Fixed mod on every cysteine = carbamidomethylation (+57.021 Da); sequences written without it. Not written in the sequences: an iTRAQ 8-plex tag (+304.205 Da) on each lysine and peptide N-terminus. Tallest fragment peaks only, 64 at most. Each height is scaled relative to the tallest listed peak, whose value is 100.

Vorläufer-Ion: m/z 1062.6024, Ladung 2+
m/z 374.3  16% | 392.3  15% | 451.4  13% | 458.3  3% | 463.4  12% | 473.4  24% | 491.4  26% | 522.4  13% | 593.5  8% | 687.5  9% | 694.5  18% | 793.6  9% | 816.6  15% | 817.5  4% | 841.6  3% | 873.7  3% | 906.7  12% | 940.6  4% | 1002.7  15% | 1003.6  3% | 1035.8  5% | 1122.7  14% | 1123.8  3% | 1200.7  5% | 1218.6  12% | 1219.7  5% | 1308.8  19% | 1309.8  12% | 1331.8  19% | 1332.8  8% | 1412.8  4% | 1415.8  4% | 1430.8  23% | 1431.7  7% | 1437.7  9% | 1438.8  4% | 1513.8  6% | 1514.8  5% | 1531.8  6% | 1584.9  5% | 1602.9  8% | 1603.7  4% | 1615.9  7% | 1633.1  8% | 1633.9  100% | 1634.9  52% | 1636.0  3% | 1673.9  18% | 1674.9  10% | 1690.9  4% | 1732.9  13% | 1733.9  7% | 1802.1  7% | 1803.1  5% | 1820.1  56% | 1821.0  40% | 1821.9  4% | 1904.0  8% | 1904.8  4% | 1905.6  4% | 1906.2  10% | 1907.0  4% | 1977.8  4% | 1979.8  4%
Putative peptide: SVPVEGESELVTAAK
Assignment confidence: 99%
Molecular formula: C79[13C]14H158N22[15N]2O31
Calculated mass: 2123.1935 Da
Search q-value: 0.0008
Protein match: General vesicular transport factor p115 (Uso1, P41542)
Order taken from the database: P3-V4
Fragment ions: b1+ = 392.3 | y1+ = 451.4 | a2+ = 463.4 | b2-H2O+ = 473.4 | b2+ = 491.4 | y2+ = 522.4 | y3+ = 593.5 | b4+ = 687.5 | y4+ = 694.5 | y5+ = 793.6 | b5+ = 816.6 | b6+ = 873.7 | y6+ = 906.7 | b7+ = 1002.7 | b7+ isotope = 1003.6 | y7+ = 1035.8 | y8+ = 1122.7 | y8+ isotope = 1123.8 | b9-H2O+ = 1200.7 | b9+ = 1218.6 | b9+ isotope = 1219.7 | y10+ = 1308.8 | y10+ isotope = 1309.8 | b10+ = 1331.8 | b10+ isotope = 1332.8 | b11-H2O+ = 1412.8 | b11+ = 1430.8 | b11+ isotope = 1431.7 | y11+ = 1437.7 | y11+ isotope = 1438.8 | b12-H2O+ = 1513.8 | b12-H2O+ isotope = 1514.8 | b12+ = 1531.8 | b13-H2O+ = 1584.9 | b13+ = 1602.9 | b13+ isotope = 1603.7 | y13-H2O+ = 1615.9 | y13+ = 1633.9 | y13+ isotope = 1634.9 | b14+ = 1673.9 | b14+ isotope = 1674.9 | y14+ = 1732.9 | y14+ isotope = 1733.9

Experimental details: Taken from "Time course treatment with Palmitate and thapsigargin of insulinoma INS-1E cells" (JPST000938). Taxonomy: Rattus rattus. Proteins digested, iTRAQ 8-plex labelled, pooled, fractionated by liquid chromatography (fractions each run separately), analysed by LC-MS/MS on LTQ Orbitrap Velos. Recorded for this sample: material: INS-1E insulinoma cells; strain: INS-1E. Enzyme: trypsin. Setup: LTQ Orbitrap Velos, CID. Fragment tolerance: 0.5 m/z.